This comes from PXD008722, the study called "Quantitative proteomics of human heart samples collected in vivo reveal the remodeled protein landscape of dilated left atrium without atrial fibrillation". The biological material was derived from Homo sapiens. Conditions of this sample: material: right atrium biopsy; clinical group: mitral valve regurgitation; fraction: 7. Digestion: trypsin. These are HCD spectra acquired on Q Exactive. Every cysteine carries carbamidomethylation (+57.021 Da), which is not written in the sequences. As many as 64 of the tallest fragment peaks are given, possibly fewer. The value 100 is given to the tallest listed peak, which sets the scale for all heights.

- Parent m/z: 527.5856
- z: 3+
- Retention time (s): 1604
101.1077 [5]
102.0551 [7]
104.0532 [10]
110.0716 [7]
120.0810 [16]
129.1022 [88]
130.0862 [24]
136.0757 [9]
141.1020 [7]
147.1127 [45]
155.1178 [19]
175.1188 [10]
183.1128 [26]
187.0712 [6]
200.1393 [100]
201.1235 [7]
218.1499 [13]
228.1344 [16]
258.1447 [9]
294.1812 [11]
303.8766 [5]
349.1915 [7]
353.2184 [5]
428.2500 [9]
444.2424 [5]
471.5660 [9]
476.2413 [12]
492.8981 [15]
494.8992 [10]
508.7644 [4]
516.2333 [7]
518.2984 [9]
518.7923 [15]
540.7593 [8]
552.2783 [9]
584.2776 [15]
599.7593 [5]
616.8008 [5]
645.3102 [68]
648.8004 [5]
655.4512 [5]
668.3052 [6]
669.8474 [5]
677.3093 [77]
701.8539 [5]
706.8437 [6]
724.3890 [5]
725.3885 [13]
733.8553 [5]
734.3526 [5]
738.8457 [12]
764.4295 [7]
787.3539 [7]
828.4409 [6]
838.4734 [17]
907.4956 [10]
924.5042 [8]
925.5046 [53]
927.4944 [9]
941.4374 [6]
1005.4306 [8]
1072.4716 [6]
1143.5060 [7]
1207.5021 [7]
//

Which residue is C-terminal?
K, lysine.

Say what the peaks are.
147.1127,y1 +K
218.1499,y2 +A
349.1915,y3 +M
476.2413,y8++
540.7593,y9++ +E
584.2776,y10++ +S
648.8004,y11++ +E
677.3093,y12++ +G
733.8553,y13++ +L
228.1344,b2 +NL
129.1022,y1-H2O
130.0862,y1-NH3
201.1235,y2-NH3
444.2424,y8-CH4SO++
508.7644,y9-CH4SO++
552.2783,y10-CH4SO++
616.8008,y11-CH4SO++
645.3102,y12-CH4SO++
668.3052,y12-H2O++
701.8539,y13-CH4SO++
200.1393,a2
101.1077,imm K
102.0551,imm E
104.0532,imm M
734.3526,y13++ M+1

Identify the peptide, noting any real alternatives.
NLGESEIRDAM(ox)MAK [0.90] / NLGESEIRDAMM(ox)AK [0.05]
The peaks do not settle the modification site.

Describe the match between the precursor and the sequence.
The expected m/z is 527.5851, making the error +1.0 ppm.

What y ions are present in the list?
y1, y2, y3, y8, y9, y10, y11, y12 and y13.

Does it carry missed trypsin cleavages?
The missed-cleavage count is 1, with no cut after R8.